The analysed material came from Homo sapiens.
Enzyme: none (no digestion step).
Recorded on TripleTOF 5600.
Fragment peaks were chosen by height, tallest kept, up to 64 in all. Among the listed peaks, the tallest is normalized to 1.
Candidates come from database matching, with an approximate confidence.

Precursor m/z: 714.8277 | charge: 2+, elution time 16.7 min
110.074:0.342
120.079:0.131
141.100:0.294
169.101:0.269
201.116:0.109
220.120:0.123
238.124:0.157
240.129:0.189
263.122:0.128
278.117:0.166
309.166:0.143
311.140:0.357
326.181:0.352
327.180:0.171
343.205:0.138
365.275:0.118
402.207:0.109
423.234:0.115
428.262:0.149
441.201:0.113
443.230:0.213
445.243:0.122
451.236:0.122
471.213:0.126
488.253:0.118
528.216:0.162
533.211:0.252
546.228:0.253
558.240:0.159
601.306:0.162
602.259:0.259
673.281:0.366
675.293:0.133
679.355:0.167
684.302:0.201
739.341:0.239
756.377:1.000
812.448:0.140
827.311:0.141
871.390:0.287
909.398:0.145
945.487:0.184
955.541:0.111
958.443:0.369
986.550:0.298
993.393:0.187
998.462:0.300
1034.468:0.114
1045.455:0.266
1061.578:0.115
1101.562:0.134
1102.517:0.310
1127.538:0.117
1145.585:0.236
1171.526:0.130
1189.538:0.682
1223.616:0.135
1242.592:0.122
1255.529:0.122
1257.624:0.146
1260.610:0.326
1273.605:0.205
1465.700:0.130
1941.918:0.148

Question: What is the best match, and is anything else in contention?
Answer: APASGSSDPLDFQH (0.99)

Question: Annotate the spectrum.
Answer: 110.074 is H immonium, 120.079 is F immonium, 141.100 is a(2), 169.101 is b(2), 240.129 is b(3), 309.166 is b(4)-H2O, 327.180 is b(4), 441.201 is int. DPLD, 443.230 is a(6), 471.213 is b(6), 528.216 is y(4)-H2O, 546.228 is y(4), 558.240 is b(7), 601.306 is int. PLDFQ, 673.281 is b(8), 739.341 is y(6)-NH3, 756.377 is y(6), 871.390 is y(7), 958.443 is y(8), 998.462 is b(11), 1045.455 is y(9), 1102.517 is y(10), 1127.538 is b(12)-H2O, 1171.526 is y(11)-H2O, 1189.538 is y(11), 1242.592 is y(12)-H2O, 1255.529 is b(13)-H2O, 1273.605 is b(13)

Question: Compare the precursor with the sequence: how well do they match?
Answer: Compared with the calculated m/z (714.8231), the error amounts to +6.4 ppm.

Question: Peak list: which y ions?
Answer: y4, y6, y7, y8, y9, y10 and y11.

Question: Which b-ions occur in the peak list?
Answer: b2, b3, b4, b6, b7, b8, b11 and b13.